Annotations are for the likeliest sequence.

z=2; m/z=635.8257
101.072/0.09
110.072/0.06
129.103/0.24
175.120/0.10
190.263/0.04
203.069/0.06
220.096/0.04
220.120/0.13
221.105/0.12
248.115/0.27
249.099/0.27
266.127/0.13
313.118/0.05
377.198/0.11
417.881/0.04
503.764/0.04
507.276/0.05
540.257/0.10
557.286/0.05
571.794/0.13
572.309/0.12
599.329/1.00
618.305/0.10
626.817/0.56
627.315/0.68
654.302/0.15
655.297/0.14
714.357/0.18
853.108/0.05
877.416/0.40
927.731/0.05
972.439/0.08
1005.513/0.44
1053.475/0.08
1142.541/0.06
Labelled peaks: 175.120: y1 +R, 599.329: y5, 714.357: y6 +D, 877.416: y7 +Y, 1005.513: y8 +K, 571.794: y9 2+ +H, 266.127: b2 +QH, 557.286: b4 +KY, 248.115: b2-H2O, 249.099: b2-NH3, 377.198: b3-NH3, 540.257: b4-NH3, 654.302: b5-H2O, 101.072: a1, 626.817: parent-H2O 2+, 627.315: parent-NH3 2+, 110.072: imm(H)
Candidates:
- QHKYDPNNVR | 99%
Chemical formula: C54H83N19O17 | Monoisotopic mass: 1269.6214 Da | Precursor mass error: +12.1 ppm | Explained intensity: 76% | Bond coverage: 6 of 9 | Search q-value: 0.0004 | Stretches of unproven order: P6-V9

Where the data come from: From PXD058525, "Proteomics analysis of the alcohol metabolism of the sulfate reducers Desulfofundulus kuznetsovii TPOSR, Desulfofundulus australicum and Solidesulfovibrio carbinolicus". Experimental condition: material: cells; genotype: wild type; treatment: electron donor: methanol; dose: 20 mM; medium: sulfate basal medium with cobalt and vitamin B12; time: mid-exponential phase. The proteins were cleaved with trypsin. Peptides were fragmented with HCD and the spectra were recorded on Orbitrap Exploris 480.